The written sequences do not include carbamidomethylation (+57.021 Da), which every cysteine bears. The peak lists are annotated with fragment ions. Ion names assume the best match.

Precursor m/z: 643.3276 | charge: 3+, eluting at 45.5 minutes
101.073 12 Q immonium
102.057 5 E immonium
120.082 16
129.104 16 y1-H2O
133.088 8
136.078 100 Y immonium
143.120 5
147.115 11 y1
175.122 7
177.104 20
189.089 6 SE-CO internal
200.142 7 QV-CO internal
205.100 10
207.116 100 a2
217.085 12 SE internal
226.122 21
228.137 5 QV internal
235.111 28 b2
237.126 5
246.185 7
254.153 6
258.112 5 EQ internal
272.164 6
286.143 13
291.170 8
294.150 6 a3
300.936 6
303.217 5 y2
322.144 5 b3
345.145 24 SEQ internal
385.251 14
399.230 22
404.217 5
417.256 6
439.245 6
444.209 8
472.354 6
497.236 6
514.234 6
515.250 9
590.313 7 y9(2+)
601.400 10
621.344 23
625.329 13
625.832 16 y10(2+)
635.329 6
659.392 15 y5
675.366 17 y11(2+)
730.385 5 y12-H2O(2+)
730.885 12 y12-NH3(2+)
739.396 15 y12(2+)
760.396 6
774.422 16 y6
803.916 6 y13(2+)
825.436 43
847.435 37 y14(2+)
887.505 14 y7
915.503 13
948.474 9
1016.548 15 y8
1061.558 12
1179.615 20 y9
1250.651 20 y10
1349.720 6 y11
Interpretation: AYSEQVAYEIDQEVRK
Probability correct: 0.99
Elemental formula: C84H130N22O30
Theoretical neutral mass: 1926.9323 Da
Share of listed intensity explained: 61%
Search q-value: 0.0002
From protein: ATP-dependent zinc metalloprotease FtsH (ftsH, A0AAW9K6C1)
Taxon: Carnobacterium maltaromaticum
Precursor neutral mass: 1926.961 Da
Order not fixed by the main ion series: A1-Y2, Q12-V14

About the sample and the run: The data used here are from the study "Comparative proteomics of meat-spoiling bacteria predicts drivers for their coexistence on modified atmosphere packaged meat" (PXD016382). Sample details: material: bacterial cells; medium: meat simulation medium; time: exponential growth phase. The protein sample was treated with trypsin for digestion. The mass spectrometer used was Q Exactive HF-X, with HCD as the fragmentation method.